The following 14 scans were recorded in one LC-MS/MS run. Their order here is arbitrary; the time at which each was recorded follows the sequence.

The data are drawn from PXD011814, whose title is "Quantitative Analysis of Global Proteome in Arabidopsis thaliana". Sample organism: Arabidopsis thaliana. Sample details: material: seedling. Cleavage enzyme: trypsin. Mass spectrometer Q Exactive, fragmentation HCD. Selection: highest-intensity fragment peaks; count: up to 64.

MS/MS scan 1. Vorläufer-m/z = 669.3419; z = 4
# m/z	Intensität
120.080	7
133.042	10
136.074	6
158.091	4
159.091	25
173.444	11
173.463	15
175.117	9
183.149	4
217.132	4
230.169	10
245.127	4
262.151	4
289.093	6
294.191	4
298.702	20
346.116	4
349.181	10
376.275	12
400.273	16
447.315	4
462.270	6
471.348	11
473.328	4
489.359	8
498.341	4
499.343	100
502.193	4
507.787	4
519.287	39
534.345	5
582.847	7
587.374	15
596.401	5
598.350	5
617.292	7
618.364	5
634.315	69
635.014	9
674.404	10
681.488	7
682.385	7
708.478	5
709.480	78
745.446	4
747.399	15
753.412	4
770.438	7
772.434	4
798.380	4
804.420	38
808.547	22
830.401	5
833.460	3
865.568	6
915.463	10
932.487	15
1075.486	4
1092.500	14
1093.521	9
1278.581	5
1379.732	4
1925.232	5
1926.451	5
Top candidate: (tmt)-GLVPLVGSNNESWC(cam)QGLDGLSSR 99%
Assigned peaks: y1 (175.117), y2 (262.151), y3 (349.181), y4 (462.270), y5 (519.287), y6 (634.315), y7 (747.399), y8 (804.420), y9 (932.487), y10 (1092.500), y11 (1278.581), b2 (400.273), b3 (499.343), b4 (596.401), b5 (709.480), b6 (808.547), b7 (865.568), y1-17 (158.091), y2-17 (245.127), y6-17 (617.292), y9-17 (915.463), y10-17 (1075.486), b12-17 (1379.732), a3 (471.348), a5 (681.488), internal C(cam)Q (289.093), internal C(cam)QG (346.116), Imm-C(cam) (133.042), Imm-W (159.091), whole tag (230.169)
RT (min): 32.3

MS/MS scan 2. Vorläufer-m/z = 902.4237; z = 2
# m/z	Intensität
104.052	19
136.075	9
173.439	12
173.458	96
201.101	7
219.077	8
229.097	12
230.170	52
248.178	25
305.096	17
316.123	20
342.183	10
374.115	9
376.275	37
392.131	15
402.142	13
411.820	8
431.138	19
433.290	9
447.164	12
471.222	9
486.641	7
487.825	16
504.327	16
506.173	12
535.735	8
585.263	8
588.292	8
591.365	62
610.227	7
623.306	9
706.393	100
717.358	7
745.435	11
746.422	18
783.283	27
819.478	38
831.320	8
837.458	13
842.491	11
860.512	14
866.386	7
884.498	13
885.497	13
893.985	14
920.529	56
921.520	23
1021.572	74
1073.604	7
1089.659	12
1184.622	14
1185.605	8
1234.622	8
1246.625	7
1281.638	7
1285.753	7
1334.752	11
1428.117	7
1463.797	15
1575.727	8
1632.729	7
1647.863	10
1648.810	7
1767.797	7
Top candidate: (ac)-MMSGGNYTTIDSQK(tmt) 99%
Assigned peaks: y1 (376.275), y3 (591.365), y4 (706.393), y5 (819.478), y6 (920.529), y7 (1021.572), y8 (1184.622), b2 (305.096), b3 (392.131), b5 (506.173), b7 (783.283), y9-17 (1281.638), b3-18 (374.115), b4-18 (431.138), internal SGGN (316.123), Imm-M (104.052), Imm-Y (136.075), whole tag (230.170)
RT (min): 26.7

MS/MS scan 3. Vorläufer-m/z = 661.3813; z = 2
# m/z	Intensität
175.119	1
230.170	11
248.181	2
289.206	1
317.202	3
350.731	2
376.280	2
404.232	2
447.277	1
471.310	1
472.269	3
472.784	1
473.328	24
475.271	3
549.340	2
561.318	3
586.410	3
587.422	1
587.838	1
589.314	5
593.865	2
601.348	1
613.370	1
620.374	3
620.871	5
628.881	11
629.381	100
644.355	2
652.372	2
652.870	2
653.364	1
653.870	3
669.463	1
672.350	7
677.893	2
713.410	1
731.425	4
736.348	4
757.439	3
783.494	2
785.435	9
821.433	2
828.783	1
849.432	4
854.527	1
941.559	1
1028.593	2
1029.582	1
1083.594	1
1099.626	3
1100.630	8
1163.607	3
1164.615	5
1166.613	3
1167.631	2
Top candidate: (tmt)-SSANM(ox)IPK(tmt) 99%
Assigned peaks: y2 (473.328), y3 (586.410), b1 (317.202), b2 (404.232), b3 (475.271), b4 (589.314), b5 (736.348), b6 (849.432), y5-64 (783.494), y6-64 (854.527), y7-64 (941.559), b5-64 (672.350), b6-64 (785.435), a1 (289.206), a3 (447.277), a4 (561.318), a6 (821.433), precursor-64^2 (629.381), precursor-18^2 (652.372), precursor-17^2 (652.870), whole tag (230.170)
RT (min): 16.0

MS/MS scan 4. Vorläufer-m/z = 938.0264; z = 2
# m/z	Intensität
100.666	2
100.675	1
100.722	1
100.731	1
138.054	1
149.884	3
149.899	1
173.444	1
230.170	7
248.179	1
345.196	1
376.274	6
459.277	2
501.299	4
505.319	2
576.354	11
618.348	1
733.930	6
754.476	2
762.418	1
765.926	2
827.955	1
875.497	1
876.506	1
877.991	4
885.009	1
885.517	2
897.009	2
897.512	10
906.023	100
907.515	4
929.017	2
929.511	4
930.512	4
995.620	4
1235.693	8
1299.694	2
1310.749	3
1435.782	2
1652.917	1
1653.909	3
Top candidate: (tmt)-DRPAIAM(ox)IADAEK(tmt) 99%
Assigned peaks: y1 (376.274), y2 (505.319), y3 (576.354), y5 (762.418), y6 (875.497), y12^2 (765.926), b1 (345.196), b2 (501.299), b10 (1299.694), y11-64 (1310.749), y12-64^2 (733.930), b10-64 (1235.693), precursor-64^2 (906.023), precursor-18^2 (929.017), precursor-17^2 (929.511), whole tag (230.170), y6 M+1 (876.506)
RT (min): 21.0

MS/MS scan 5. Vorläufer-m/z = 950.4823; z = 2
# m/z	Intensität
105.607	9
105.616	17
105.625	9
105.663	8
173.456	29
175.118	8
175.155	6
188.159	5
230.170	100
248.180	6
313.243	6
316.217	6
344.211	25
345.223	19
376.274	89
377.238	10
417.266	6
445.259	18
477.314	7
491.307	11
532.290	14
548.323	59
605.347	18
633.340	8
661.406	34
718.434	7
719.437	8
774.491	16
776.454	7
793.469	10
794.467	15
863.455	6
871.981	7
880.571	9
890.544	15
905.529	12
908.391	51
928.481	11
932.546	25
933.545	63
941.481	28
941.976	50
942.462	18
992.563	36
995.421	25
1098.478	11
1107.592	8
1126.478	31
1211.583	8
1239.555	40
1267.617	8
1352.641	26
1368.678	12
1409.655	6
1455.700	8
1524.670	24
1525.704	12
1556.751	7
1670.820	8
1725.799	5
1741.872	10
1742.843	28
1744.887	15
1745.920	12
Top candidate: (tmt)-NTSTC(cam)DSMLIGDK(tmt) 99%
Assigned peaks: y1 (376.274), y2 (491.307), y3 (548.323), y4 (661.406), y5 (774.491), y6 (905.529), y7 (992.563), y8 (1107.592), y9 (1267.617), y10 (1368.678), y11 (1455.700), y12 (1556.751), b1 (344.211), b2 (445.259), b3 (532.290), b4 (633.340), b6 (908.391), b7 (995.421), b8 (1126.478), b9 (1239.555), b10 (1352.641), b11 (1409.655), b12 (1524.670), a1 (316.217), a2 (417.266), a4 (605.347), a8 (1098.478), precursor-18^2 (941.481), precursor-17^2 (941.976), whole tag (230.170)
RT (min): 23.1

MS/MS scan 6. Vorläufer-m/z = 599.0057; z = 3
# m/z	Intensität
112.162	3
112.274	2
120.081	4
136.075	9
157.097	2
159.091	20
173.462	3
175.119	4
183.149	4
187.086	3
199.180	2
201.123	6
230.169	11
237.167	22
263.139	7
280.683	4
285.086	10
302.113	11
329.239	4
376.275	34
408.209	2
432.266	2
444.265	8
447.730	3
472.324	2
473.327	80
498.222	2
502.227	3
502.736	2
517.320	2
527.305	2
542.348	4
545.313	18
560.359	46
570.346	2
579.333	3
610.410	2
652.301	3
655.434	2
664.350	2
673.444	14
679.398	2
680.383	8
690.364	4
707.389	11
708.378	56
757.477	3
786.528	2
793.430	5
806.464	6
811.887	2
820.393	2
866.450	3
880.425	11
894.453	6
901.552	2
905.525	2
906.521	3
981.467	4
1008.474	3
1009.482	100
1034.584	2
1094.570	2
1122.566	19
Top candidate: (tmt)-VDTYWDLLSPK(tmt) 99%
Assigned peaks: y1 (376.275), y2 (473.327), y2^2 (237.167), y3 (560.359), y3^2 (280.683), y4 (673.444), y5 (786.528), y6 (901.552), b1 (329.239), b2 (444.265), b3 (545.313), b4 (708.378), b5 (894.453), b6 (1009.482), b7 (1122.566), y3-18 (542.348), y4-18 (655.434), b3-18 (527.305), b4-18 (690.364), a3 (517.320), a4 (680.383), a7 (1094.570), internal LS (201.123), internal WD (302.113), Imm-Y (136.075), Imm-W (159.091), whole tag (230.169)
RT (min): 34.3

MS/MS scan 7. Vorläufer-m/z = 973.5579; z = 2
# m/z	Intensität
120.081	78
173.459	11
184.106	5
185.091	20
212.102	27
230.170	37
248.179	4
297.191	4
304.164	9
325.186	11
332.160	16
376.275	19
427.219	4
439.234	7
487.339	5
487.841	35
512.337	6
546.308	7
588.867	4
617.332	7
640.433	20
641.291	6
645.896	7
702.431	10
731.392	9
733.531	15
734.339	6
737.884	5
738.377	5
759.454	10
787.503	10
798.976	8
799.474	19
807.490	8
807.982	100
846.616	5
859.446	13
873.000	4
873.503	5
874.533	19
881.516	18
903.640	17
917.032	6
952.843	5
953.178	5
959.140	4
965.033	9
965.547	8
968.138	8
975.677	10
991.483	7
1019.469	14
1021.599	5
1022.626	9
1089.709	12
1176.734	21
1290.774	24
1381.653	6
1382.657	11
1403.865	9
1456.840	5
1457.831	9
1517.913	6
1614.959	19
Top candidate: (ac)-AAFPNLNSDAGLK(tmt)K(tmt) 99%
Assigned peaks: y1 (376.275), y2 (733.531), y3 (846.616), y4 (903.640), y6 (1089.709), y7 (1176.734), y7^2 (588.867), y8 (1290.774), y8^2 (645.896), y9 (1403.865), y9^2 (702.431), y10 (1517.913), y10^2 (759.454), y11 (1614.959), y11^2 (807.982), y12^2 (881.516), y13^2 (917.032), b2 (185.091), b3 (332.160), y11-18^2 (798.976), y11-17^2 (799.474), y12-17^2 (873.000), a3 (304.164), precursor-17^2 (965.033), internal PN-28 (184.106), internal PN (212.102), internal PNL (325.186), internal PNLNSD (641.291), Imm-F (120.081), whole tag (230.170), y12-17^2 M+1 (873.503)
RT (min): 27.8

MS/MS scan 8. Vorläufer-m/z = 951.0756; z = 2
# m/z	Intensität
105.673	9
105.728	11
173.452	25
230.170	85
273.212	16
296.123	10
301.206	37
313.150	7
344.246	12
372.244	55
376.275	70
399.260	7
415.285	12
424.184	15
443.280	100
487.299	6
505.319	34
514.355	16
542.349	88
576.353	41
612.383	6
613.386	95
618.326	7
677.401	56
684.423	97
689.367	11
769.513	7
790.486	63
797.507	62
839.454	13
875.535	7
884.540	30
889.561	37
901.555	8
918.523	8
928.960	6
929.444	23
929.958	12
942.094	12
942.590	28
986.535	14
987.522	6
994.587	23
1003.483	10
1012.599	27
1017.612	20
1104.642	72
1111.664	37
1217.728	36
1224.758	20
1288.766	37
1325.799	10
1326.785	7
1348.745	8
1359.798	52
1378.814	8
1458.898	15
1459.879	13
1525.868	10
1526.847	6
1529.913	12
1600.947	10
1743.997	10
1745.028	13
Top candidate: (tmt)-AAAVAALSQVLTAEK(tmt) 99%
Assigned peaks: y1 (376.275), y2 (505.319), y3 (576.353), y4 (677.401), y5 (790.486), y6 (889.561), y7 (1017.612), y8 (1104.642), y9 (1217.728), y10 (1288.766), y11 (1359.798), y13 (1529.913), y14 (1600.947), b1 (301.206), b2 (372.244), b3 (443.280), b4 (542.349), b5 (613.386), b6 (684.423), b7 (797.507), b8 (884.540), b9 (1012.599), b10 (1111.664), b11 (1224.758), b12 (1325.799), b14 (1525.868), b9-18 (994.587), b13-18 (1378.814), a1 (273.212), a2 (344.246), a3 (415.285), a4 (514.355), a7 (769.513), whole tag (230.170)
RT (min): 34.3

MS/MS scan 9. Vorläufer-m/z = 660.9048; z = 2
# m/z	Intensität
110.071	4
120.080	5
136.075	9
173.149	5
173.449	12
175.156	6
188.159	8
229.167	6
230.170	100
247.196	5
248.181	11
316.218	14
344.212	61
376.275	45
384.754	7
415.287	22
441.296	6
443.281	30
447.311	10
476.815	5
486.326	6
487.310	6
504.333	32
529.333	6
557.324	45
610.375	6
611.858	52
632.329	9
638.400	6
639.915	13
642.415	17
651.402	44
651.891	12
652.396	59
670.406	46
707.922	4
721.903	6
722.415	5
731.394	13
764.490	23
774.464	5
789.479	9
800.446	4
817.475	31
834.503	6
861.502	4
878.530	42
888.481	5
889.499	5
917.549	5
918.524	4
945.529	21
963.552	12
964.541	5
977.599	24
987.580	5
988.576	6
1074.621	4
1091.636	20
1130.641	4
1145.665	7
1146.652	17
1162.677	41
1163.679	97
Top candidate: (tmt)-NVNLFQK(tmt) 99%
Assigned peaks: y1 (376.275), y2 (504.333), y3 (651.402), y4 (764.490), y5 (878.530), y6 (977.599), b1 (344.212), b2 (443.281), b3 (557.324), b4 (670.406), b5 (817.475), b6 (945.529), y2-18 (486.326), y2-17 (487.310), y5-17 (861.502), b5-17 (800.446), a1 (316.218), a2 (415.287), a3 (529.333), a4 (642.415), a5 (789.479), precursor-17^2 (652.396), Imm-F (120.080), whole tag (230.170)
RT (min): 25.7

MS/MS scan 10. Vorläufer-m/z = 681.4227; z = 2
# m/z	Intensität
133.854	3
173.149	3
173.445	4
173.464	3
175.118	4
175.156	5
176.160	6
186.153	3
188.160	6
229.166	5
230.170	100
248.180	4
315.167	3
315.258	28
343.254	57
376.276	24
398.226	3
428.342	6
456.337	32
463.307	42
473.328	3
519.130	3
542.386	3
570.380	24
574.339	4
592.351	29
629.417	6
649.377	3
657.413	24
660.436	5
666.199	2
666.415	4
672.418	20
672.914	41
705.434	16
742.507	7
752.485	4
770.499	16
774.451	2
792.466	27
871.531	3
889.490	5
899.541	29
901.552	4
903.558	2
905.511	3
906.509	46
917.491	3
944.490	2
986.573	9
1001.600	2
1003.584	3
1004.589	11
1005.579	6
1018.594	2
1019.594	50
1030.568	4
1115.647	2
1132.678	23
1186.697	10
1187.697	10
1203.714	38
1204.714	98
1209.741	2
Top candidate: (tmt)-LLNSIESK(tmt) 99%
Assigned peaks: y1 (376.276), y2 (463.307), y3 (592.351), y4 (705.434), y5 (792.466), y6 (906.509), y7 (1019.594), b1 (343.254), b2 (456.337), b3 (570.380), b4 (657.413), b5 (770.499), b6 (899.541), b7 (986.573), y3-18 (574.339), y5-18 (774.451), y6-17 (889.490), b5-18 (752.485), a1 (315.258), a2 (428.342), a3 (542.386), a4 (629.417), a5 (742.507), precursor-18^2 (672.418), precursor-17^2 (672.914), internal LNS (315.167), whole tag (230.170)
RT (min): 26.8

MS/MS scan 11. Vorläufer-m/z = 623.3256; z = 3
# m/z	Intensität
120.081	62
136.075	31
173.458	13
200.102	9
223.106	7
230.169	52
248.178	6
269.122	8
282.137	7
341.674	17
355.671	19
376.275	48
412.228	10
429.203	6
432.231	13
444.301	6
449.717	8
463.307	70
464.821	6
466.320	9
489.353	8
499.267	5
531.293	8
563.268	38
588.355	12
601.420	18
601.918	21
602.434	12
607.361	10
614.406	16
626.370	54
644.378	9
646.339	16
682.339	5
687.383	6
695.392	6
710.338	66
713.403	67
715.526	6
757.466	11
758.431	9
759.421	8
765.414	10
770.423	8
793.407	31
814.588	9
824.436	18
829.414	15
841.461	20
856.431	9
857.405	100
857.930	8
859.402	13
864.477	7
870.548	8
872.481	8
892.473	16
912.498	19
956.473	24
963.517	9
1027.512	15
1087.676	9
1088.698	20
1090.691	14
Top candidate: (tmt)-GM(ox)EFFVAQSYSK(tmt) 99%
Assigned peaks: y1 (376.275), y2 (463.307), y3 (626.370), y4 (713.403), y5 (841.461), y6 (912.498), b3 (563.268), b4 (710.338), b5 (857.405), b6 (956.473), b7 (1027.512), y4-18 (695.392), y5-17 (824.436), y5-18^2 (412.228), b3-64 (499.267), b4-64 (646.339), b5-64 (793.407), b6-64 (892.473), b7-64 (963.517), a4 (682.339), a5 (829.414), internal AQ (200.102), Imm-F (120.081), Imm-Y (136.075), whole tag (230.169)
RT (min): 26.9

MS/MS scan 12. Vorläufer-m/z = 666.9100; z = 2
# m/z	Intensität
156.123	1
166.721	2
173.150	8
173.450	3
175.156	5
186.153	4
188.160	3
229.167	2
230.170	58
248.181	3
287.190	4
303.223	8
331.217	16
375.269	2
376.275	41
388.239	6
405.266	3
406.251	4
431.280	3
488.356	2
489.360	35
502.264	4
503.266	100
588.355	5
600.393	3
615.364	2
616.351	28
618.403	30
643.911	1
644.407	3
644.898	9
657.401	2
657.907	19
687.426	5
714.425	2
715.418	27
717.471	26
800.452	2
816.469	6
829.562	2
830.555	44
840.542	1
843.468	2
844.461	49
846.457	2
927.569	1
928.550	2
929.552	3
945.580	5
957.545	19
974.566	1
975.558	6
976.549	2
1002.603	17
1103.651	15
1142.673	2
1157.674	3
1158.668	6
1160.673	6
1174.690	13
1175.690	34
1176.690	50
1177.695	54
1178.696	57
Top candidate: (tmt)-TGDIVEIK(tmt) 99%
Assigned peaks: y1 (376.275), y2 (489.360), y3 (618.403), y4 (717.471), y5 (830.555), y6 (945.580), y7 (1002.603), b1 (331.217), b2 (388.239), b3 (503.266), b4 (616.351), b5 (715.418), b6 (844.461), b7 (957.545), y3-18 (600.393), y6-18 (927.569), y6-17 (928.550), a1 (303.223), a4 (588.355), a5 (687.426), a6 (816.469), a7 (929.552), precursor-18^2 (657.907), whole tag (230.170)
RT (min): 23.2

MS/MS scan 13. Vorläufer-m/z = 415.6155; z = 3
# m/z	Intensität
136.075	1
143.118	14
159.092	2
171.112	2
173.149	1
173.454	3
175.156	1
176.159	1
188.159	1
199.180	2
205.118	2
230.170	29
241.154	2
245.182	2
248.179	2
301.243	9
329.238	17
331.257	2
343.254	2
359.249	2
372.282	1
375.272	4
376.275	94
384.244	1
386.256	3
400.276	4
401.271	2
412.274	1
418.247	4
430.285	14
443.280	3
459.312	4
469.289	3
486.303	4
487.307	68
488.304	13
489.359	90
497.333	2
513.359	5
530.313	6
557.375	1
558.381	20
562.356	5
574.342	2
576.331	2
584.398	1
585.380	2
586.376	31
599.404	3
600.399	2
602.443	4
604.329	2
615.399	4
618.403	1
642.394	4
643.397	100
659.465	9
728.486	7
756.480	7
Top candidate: (tmt)-VTGVGILK(tmt) 99%
Assigned peaks: y1 (376.275), y2 (489.359), y2^2 (245.182), y3 (602.443), y4 (659.465), b1 (329.238), b2 (430.285), b3 (487.307), b4 (586.376), b5 (643.397), b6 (756.480), y1-17 (359.249), b2-18 (412.274), a1 (301.243), a3 (459.312), a4 (558.381), a5 (615.399), a6 (728.486), internal GI-28 (143.118), internal GI (171.112), whole tag (230.170)
RT (min): 25.7

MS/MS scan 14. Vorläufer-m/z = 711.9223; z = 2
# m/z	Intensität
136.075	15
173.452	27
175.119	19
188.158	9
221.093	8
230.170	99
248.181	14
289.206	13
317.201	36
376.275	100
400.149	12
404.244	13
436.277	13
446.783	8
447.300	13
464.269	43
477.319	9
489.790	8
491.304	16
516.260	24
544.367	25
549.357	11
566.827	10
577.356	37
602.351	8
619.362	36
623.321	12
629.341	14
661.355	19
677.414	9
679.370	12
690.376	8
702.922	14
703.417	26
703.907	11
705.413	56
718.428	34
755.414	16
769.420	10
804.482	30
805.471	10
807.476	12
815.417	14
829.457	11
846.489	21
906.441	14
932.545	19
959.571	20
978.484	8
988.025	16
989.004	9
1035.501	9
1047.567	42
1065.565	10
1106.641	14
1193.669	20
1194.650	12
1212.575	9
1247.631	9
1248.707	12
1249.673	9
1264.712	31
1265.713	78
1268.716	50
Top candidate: (tmt)-SFLQVQDK(tmt) 99%
Assigned peaks: y1 (376.275), y2 (491.304), y3 (619.362), y4 (718.428), y5 (846.489), y6 (959.571), y7 (1106.641), b1 (317.201), b2 (464.269), b3 (577.356), b4 (705.413), b5 (804.482), b6 (932.545), b7 (1047.567), y5-17 (829.457), a1 (289.206), a2 (436.277), a3 (549.357), a4 (677.414), precursor-18^2 (702.922), whole tag (230.170)
RT (min): 24.6